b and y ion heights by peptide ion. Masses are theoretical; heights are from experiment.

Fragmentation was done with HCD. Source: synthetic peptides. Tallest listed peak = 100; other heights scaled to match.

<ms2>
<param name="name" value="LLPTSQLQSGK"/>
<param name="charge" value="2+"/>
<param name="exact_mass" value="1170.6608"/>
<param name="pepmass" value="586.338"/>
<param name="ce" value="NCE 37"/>
<m_z>147.113 204.134 227.175 291.166 419.225 473.254 532.309 660.367 747.400 848.447 945.500</m_z>
<intensity>69 26 26 39 34 73 39 14 100 97 89</intensity>
<assignment>"y1+" "y2+" "b2+" "y3+" "y4+" "y9++" "y5+" "y6+" "y7+" "y8+" "y9+"</assignment>
</ms2>

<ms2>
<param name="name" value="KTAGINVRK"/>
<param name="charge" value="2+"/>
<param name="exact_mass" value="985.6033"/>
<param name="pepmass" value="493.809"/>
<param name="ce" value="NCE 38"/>
<m_z>147.113 303.214 516.325 686.431 757.468 858.516</m_z>
<intensity>69 10 11 33 81 100</intensity>
<assignment>"y1+" "y2+" "y4+" "y6+" "y7+" "y8+"</assignment>
</ms2>

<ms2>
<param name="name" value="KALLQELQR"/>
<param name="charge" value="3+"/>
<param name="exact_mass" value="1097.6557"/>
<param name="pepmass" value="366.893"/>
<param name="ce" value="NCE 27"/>
<m_z>152.092 175.119 200.139 208.634 213.657 277.687 303.178 313.223 337.185 342.208 416.262 426.307 545.304 554.366 673.363 683.409</m_z>
<intensity>1 32 10 8 2 3 83 76 1 1 92 73 100 15 7 13</intensity>
<assignment>"y2++" "y1+" "b2+" "y3++" "b4++" "b5++" "y2+" "b3+" "y5++" "b6++" "y3+" "b4+" "y4+" "b5+" "y5+" "b6+"</assignment>
</ms2>

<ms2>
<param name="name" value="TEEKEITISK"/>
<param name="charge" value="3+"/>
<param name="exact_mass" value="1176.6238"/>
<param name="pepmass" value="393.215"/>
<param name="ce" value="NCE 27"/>
<m_z>147.113 224.642 231.098 234.145 347.229 409.753 448.277 474.274 488.235 538.795 561.361 617.278 690.403 730.362</m_z>
<intensity>52 10 31 100 47 18 85 41 12 28 28 25 41 12</intensity>
<assignment>"y1+" "y4++" "b2+" "y2+" "y3+" "y7++" "y4+" "y8++" "b4+" "y9++" "y5+" "b5+" "y6+" "b6+"</assignment>
</ms2>

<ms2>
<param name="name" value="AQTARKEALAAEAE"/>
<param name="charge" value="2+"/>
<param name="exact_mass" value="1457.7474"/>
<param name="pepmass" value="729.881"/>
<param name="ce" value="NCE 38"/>
<m_z>148.060 200.103 219.098 301.151 348.140 393.217 419.177 428.735 485.277 520.796 528.289 556.315 620.836 656.384 785.426 856.464 969.548 1040.585 1111.622 1158.611 1240.664 1259.659</m_z>
<intensity>93 100 85 19 6 11 3 28 8 22 20 21 15 23 44 55 44 54 27 3 28 14</intensity>
<assignment>"y1+" "b2+" "y2+" "b3+" "y3+" "b7++" "y4+" "b8++" "b9++" "b10++" "b5+" "b11++" "b12++" "b6+" "b7+" "b8+" "b9+" "b10+" "b11+" "y11+" "b12+" "y12+"</assignment>
</ms2>

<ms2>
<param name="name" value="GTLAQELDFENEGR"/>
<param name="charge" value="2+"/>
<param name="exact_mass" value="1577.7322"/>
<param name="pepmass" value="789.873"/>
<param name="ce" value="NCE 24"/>
<m_z>159.076 175.119 232.140 272.160 343.198 361.183 433.686 471.256 475.226 490.228 554.749 600.299 604.269 618.778 654.297 710.839 713.383 751.337 761.363 828.410 866.364 975.478 979.448 1104.521 1108.491 1218.564 1236.549 1307.586 1347.606 1404.628 1420.670</m_z>
<intensity>5 3 23 46 53 11 1 19 32 1 1 27 35 21 23 21 16 52 1 10 100 5 88 4 89 6 61 31 3 1 2</intensity>
<assignment>"b2+" "y1+" "y2+" "b3+" "b4+" "y3+" "y7++" "b5+" "y4+" "y8++" "y9++" "b6+" "y5+" "y10++" "y11++" "y12++" "b7+" "y6+" "y13++" "b8+" "y7+" "b9+" "y8+" "b10+" "y9+" "b11+" "y10+" "y11+" "b12+" "b13+" "y12+"</assignment>
</ms2>

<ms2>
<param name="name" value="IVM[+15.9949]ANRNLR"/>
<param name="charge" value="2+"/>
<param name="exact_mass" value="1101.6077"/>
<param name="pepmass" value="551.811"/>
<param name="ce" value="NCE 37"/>
<m_z>175.119 213.160 288.203 336.699 360.195 372.217 402.246 495.269 701.376 743.427 815.419</m_z>
<intensity>100 55 14 7 5 27 15 9 6 10 5</intensity>
<assignment>"y1+" "b2+" "y2+" "y5++" "b3+" "y6++" "y3+" "y8++" "b6+" "y6+" "b7+"</assignment>
</ms2>

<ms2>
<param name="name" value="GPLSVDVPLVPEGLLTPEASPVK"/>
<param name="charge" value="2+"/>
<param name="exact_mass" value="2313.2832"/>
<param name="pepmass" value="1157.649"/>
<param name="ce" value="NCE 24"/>
<m_z>147.113 155.081 268.166 343.234 355.198 430.266 454.266 501.303 569.293 630.346 668.361 669.369 718.903 727.398 765.414 823.972 828.446 873.506 878.498 941.530 977.567 980.554 1024.070 1054.614 1074.619 1111.636 1203.662 1240.678 1260.683 1337.731 1373.767 1436.800 1486.852 1549.884 1587.899 1646.936 1746.005 1813.995 1861.032 1885.032 1960.100 1972.064</m_z>
<intensity>1 2 5 4 5 3 9 2 19 1 65 14 1 17 2 8 6 4 12 4 53 1 1 1 1 4 1 1 1 99 1 8 1 3 3 100 5 1 7 1 1 1</intensity>
<assignment>"y1+" "b2+" "b3+" "y3+" "b4+" "y4+" "b5+" "y5+" "b6+" "y6+" "b7+" "y13++" "y14++" "y7+" "b8+" "y16++" "y8+" "y17++" "b9+" "y9+" "b10+" "y19++" "y20++" "y10+" "b11+" "y11+" "b12+" "y12+" "b13+" "y13+" "b14+" "y14+" "b15+" "y15+" "b16+" "y16+" "y17+" "b18+" "y18+" "b19+" "y19+" "b20+"</assignment>
</ms2>